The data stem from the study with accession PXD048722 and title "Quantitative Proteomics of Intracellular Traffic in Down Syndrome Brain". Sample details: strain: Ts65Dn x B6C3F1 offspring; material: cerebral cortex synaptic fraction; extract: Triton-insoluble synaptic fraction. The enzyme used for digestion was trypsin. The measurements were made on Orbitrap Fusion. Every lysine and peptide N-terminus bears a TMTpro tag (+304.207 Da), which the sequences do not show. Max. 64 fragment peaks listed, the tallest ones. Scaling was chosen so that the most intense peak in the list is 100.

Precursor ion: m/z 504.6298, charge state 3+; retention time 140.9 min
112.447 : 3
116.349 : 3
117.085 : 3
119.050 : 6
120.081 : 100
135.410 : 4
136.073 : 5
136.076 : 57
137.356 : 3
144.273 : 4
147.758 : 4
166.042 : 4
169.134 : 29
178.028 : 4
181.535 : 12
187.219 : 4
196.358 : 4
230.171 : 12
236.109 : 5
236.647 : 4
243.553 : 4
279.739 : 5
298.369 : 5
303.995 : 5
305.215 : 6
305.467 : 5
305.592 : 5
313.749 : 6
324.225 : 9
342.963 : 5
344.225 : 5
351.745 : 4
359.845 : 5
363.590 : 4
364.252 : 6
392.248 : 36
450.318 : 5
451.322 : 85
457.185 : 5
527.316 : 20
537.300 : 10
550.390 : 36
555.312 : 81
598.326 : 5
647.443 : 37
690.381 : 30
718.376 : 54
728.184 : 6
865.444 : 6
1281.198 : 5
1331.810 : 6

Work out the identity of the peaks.
ion	m/z
Imm-F	120.081
Imm-Y	136.076
tag ion	305.215
y_3++	324.225
a_1	364.252
b_1	392.248
y_1	451.322
a_2	527.316
b_2-H2O	537.300
y_2	550.390
b_2	555.312
y_3	647.443
a_3	690.381
b_3	718.376
b_4	865.444

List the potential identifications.
SYYFPVK, firm, 99%